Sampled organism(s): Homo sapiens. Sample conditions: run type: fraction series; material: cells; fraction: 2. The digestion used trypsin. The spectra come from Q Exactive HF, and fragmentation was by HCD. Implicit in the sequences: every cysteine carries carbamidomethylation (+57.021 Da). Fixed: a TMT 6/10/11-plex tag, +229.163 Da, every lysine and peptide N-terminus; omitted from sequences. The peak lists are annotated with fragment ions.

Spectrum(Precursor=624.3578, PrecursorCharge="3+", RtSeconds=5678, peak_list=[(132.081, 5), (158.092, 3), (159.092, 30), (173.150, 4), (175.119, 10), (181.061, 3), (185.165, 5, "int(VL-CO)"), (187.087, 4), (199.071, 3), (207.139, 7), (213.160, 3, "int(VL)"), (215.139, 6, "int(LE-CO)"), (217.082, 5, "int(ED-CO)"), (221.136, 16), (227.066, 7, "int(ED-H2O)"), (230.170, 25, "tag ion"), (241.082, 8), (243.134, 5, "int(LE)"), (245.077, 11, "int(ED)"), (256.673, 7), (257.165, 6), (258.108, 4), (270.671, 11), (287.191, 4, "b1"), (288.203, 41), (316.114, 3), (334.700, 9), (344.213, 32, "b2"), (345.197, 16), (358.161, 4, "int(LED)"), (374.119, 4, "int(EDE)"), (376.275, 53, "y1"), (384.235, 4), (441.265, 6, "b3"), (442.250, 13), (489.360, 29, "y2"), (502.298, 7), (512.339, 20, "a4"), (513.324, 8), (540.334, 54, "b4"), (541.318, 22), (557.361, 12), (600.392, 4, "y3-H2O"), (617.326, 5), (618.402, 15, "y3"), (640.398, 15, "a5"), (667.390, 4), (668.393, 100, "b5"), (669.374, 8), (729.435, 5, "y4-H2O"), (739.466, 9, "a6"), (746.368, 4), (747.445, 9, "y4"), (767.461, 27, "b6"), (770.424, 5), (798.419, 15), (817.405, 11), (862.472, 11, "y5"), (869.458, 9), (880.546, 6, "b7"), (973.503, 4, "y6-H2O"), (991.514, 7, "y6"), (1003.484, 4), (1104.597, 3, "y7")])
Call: GGPVQVLEDEELK
How sure: 99%
Mods: only the fixed ones; Molecular formula: C77[13C]8H141N17[15N]2O27; Error: +3.3 ppm; Cleavages seen: 12 of 12; Protein match: Methanethiol oxidase (SELENBP1, Q13228); Neutral mass: 1870.052 Da